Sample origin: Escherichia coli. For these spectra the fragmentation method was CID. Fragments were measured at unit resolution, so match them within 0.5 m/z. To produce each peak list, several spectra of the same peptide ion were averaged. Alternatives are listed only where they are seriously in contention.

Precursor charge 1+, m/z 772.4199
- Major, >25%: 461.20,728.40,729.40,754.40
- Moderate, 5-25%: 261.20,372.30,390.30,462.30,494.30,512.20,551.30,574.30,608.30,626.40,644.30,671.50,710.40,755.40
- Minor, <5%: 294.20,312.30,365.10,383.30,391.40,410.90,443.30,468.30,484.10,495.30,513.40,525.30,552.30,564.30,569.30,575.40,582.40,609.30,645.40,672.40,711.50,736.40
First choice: TPIAEGGK
Confidence: high
Mods: none | Elemental formula: C33H57N9O12 | Theoretical neutral mass: 771.4127 Da | Share of listed intensity explained: 46% | Bond coverage: 4 of 7 | Protein match: Bifunctional polyhydroxybutyrate synthase / ABC transporter periplasmic binding protein (ydcS, P76108) | Protein's organism: Escherichia coli | Residues whose order the peaks leave open: T1-P2, G6-K8
Assignments: 261.20 [y3] | 390.30 [y4] | 391.40 [y4 iso1] | 461.20 [y5] | 462.30 [y5 iso1] | 494.30 [b5-H2O] | 512.20 [b5] | 551.30 [b6-H2O] | 552.30 [b6-H2O iso1] | 574.30 [y6] | 575.40 [y6 iso1] | 608.30 [b7-H2O] | 609.30 [b7-H2O iso1] | 754.40 [p-H2O]